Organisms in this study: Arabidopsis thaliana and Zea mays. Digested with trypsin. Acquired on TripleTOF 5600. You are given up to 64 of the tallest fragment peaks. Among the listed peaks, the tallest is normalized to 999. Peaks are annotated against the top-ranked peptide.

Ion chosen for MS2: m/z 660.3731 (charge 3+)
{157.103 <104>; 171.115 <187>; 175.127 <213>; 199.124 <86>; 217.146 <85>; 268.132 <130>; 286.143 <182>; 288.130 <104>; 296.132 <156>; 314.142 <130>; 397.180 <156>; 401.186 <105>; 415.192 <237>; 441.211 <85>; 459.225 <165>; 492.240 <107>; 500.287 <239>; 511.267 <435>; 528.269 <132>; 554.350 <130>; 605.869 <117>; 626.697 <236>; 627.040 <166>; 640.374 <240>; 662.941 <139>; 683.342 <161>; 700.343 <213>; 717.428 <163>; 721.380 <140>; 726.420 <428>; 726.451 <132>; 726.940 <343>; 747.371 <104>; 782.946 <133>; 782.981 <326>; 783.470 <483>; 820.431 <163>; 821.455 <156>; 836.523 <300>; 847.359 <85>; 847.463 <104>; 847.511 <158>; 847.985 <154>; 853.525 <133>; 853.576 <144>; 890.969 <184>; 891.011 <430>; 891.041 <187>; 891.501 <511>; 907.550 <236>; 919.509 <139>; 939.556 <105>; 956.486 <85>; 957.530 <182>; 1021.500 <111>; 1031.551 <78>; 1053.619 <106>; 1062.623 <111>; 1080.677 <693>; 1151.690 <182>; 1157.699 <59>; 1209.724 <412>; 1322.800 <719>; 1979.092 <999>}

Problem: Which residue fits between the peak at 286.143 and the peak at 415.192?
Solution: The separation is 129.049, consistent with glutamate (E) at residue mass 129.043.

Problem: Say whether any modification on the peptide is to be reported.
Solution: Nope.

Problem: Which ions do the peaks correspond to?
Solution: 175.127: y1, 853.525: y7, 1080.677: y10, 1209.724: y11, 1322.800: y12, 726.420: y13^2+, 782.946: y14^2+, 847.463: y15^2+, 891.011: y16^2+, 939.556: y17^2+, 626.697: y17^3+, 286.143: b3, 415.192: b4, 528.269: b5, 956.486: b9, 640.374: y5-NH3, 836.523: y7-NH3, 907.550: y8-NH3, 717.428: y13-H2O^2+, 268.132: b3-H2O, 397.180: b4-H2O, 171.115: a2, 1979.092: parent, 296.132: int. PSE-H2O, 314.142: int. PSE, 627.040: y17^3+ iso1, 891.501: y16^2+ iso1

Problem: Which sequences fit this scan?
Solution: TPSELELEGVAPVVNLRR
Reliability: 99%